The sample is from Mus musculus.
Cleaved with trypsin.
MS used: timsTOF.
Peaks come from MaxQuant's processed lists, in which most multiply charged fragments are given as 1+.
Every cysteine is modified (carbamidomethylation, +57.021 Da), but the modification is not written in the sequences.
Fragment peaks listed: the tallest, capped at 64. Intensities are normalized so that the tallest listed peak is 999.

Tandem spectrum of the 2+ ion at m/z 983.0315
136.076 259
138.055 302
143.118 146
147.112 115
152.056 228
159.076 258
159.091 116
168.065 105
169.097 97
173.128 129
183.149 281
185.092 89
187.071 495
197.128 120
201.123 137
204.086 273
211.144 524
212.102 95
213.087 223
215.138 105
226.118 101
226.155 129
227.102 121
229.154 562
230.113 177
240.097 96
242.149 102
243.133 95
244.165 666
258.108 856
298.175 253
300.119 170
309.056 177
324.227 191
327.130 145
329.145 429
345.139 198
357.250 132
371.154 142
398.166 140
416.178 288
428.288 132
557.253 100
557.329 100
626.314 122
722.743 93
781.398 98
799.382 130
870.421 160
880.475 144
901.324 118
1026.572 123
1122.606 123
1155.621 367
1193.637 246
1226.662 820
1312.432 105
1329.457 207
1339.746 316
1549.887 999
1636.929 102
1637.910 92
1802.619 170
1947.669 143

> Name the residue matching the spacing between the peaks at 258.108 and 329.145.
It works out to 71.037, which fits alanine (A) (residue mass 71.037).

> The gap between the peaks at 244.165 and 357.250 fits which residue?
Observed difference: 113.085. Matching residue: leucine or isoleucine (L/I). Residue mass: 113.084.

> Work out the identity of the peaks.
147.112: y1 +K
244.165: y2 +P
357.250: y3 +L
428.288: y4 +A
557.329: y5 +E
1026.572: y9
1155.621: y10 +E
1226.662: y11 +A
1339.746: y12 +I
1549.887: y14 +PL
1636.929: y15 +S
187.071: b2 +DA
258.108: b3 +A
329.145: b4 +A
416.178: b5 +S
626.314: b7 +PL
226.155: y2-H2O
240.097: b3-H2O
398.166: b5-H2O
159.076: a2
230.113: a3
183.149: int(PL-CO)
185.092: int(SP)
211.144: int(PL)
215.138: int(LE-CO)
243.133: int(LE)
298.175: int(SPL)
324.227: int(PLI)

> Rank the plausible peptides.
DAAASPLIAEQEVLEALPK, probability 99%

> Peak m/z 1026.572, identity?
It is y9 at m/z 1026.572: the last 9 residues (QEVLEALPK), charge 1+.

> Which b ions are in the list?
b2, b3, b4, b5 and b7.

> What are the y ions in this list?
y1, y2, y3, y4, y5, y9, y10, y11, y12, y14 and y15.

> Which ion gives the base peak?
That peak, m/z 1549.887, is y14: the last 14 residues (PLIAEQEVLEALPK), charge 1+.